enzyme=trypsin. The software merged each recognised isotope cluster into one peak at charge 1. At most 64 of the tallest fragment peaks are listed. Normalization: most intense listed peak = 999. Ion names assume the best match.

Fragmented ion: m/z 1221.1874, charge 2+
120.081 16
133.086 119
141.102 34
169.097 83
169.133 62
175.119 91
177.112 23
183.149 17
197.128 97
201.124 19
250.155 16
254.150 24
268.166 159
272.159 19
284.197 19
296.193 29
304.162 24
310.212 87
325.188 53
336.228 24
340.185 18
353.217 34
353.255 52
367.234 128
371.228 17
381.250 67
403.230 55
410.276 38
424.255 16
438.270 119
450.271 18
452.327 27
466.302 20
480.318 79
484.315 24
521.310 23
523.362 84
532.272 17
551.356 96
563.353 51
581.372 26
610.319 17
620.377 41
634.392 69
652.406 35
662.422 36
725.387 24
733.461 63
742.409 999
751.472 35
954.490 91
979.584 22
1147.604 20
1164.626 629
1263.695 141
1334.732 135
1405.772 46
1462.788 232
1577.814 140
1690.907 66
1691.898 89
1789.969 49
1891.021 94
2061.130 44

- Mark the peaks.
  141.102 -> a2, 169.097 -> b2, 169.133 -> PV-28 internal, 175.119 -> y1, 197.128 -> PV internal, 201.124 -> TV internal, 250.155 -> b3-18, 254.150 -> GIT-18 internal, 268.166 -> b3, 272.159 -> GIT internal, 284.197 -> IGI internal, 304.162 -> y2, 310.212 -> PVI internal, 340.185 -> PLE internal, 353.255 -> a4, 367.234 -> PVIG internal, 371.228 -> GITV internal, 381.250 -> b4, 403.230 -> y3, 410.276 -> a5, 438.270 -> b5, 480.318 -> PVIGI internal, 523.362 -> a6, 532.272 -> y4, 551.356 -> b6, 634.392 -> b7-18, 652.406 -> b7, 725.387 -> y6-17, 733.461 -> b8-18, 742.409 -> y6, 751.472 -> b8, 954.490 -> y8, 979.584 -> b10, 1147.604 -> y10-17, 1164.626 -> y10, 1263.695 -> y11, 1334.732 -> y12, 1405.772 -> y13, 1462.788 -> y14, 1577.814 -> y15, 1690.907 -> y16, 1691.898 -> y16 isotope, 1789.969 -> y17, 1891.021 -> y18, 2061.130 -> y20

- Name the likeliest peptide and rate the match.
  APVIGITVLDGAAVPLPDPLEVER (confidence 0.99)

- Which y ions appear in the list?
  y1, y2, y3, y4, y6, y8, y10, y11, y12, y13, y14, y15, y16, y17, y18 and y20.